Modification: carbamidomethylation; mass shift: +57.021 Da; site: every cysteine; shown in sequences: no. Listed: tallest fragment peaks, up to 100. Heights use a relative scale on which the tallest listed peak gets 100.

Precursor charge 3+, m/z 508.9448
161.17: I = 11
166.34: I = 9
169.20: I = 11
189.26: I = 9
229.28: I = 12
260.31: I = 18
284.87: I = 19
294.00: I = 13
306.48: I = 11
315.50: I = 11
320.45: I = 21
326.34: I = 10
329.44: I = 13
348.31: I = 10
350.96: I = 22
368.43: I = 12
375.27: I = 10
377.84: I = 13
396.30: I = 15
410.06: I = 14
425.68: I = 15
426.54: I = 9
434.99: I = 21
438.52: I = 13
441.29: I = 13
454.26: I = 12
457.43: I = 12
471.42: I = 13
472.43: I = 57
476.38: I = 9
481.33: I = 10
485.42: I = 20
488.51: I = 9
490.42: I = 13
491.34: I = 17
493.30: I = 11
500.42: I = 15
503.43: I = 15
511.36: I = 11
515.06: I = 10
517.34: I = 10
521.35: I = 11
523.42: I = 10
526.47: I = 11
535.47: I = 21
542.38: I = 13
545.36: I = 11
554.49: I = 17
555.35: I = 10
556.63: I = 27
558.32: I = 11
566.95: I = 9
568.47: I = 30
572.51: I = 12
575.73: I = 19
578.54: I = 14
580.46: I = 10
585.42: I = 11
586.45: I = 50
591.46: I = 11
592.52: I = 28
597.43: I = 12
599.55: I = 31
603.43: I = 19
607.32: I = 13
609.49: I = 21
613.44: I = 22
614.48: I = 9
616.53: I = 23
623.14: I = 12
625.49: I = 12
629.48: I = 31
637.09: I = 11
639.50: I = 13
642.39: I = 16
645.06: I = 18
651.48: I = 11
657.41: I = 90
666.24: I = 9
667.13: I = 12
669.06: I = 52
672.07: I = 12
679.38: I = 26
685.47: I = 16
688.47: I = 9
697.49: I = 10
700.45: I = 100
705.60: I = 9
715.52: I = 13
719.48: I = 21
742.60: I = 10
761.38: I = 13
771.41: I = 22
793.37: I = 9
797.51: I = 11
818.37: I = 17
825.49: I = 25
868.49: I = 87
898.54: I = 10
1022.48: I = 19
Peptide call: SRLQTAPAPMPDLK - firm
Modified residues: none
Elemental formula: C66H113N19O20S
Theoretical neutral mass: 1523.8130 Da
Share of listed intensity explained: 34%
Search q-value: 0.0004
Species: Pogona vitticeps
Neutral mass: 1523.813 Da
Residues the ladder does not order: R2-Q4, L13-K14
Peak assignments: {"y(2)": 260.31, "y(3)": 375.27, "y(8)²⁺": 434.99, "y(4)": 472.43, "b(4)": 485.42, "b(5)-H2O": 568.47, "b(5)": 586.45, "y(5)": 603.43, "a(6)": 629.48, "b(6)": 657.41, "y(6)": 700.45, "y(13)²⁺": 719.48, "y(7)": 771.41, "b(8)": 825.49, "y(8)": 868.49}

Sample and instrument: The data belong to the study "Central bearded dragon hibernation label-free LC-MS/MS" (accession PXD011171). Sample from Pogona vitticeps. The study profiles transcriptome and proteome changes across the hibernation season in a reptile, the central bearded dragon. Brain, heart and skeletal muscle were taken from three male animals per time point; proteomics compared late hibernation with 2 months post-arousal using label-free quantification. The digesting enzyme was trypsin. Spectra were acquired on Orbitrap Fusion Lumos. Low-resolution MS/MS; allow 0.5 m/z on fragment masses.